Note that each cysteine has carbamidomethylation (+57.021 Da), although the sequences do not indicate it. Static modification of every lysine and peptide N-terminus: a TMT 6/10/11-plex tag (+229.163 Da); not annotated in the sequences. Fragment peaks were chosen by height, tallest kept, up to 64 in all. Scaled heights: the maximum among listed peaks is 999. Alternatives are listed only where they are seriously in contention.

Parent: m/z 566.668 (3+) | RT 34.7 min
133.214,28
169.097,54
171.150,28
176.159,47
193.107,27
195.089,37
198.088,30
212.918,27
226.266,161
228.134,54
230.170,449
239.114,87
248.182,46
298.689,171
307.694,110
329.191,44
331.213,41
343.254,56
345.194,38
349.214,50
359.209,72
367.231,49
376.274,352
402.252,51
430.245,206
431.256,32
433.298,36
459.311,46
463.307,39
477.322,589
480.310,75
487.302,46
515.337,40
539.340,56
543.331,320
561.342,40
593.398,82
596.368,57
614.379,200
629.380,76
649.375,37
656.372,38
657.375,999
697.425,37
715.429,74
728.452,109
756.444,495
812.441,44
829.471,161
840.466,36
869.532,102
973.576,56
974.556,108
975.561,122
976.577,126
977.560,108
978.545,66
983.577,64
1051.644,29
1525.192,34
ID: EALNVINTHTK
Match probability: 99%
PTMs: only the fixed ones | Bonds covered: 10 of 10 | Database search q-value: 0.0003 | Organism: Homo sapiens | Precursor neutral mass: 1696.982 Da
Marked peaks: 657.375 [b4], 477.322 [y2], 756.444 [b5], 230.170 [tag ion], 376.274 [y1], 543.331 [b3], 430.245 [b2], 614.379 [y3], 298.689 [y3-H2O^2+], 829.471 [y5], 307.694 [y3^2+], 728.452 [a5], 869.532 [b6], 239.114 [internal TH], 629.380 [a4], 715.429 [y4], 359.209 [b1], 983.577 [b7], 596.368 [y3-H2O], 228.134 [internal LN], 402.252 [a2], 349.214 [y4-H2O^2+], 459.311 [y2-H2O], 812.441 [y5-NH3], 331.213 [a1], 515.337 [a3], 697.425 [y4-H2O]

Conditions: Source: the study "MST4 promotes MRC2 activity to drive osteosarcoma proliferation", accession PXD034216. Species: Homo sapiens. Experimental condition: strain: SaOS-2; material: osteosarcoma cells; tmt mix: MST4 overexpression and empty vector control, three replicates each. Enzyme: trypsin. Run on Orbitrap Fusion, fragmented with HCD.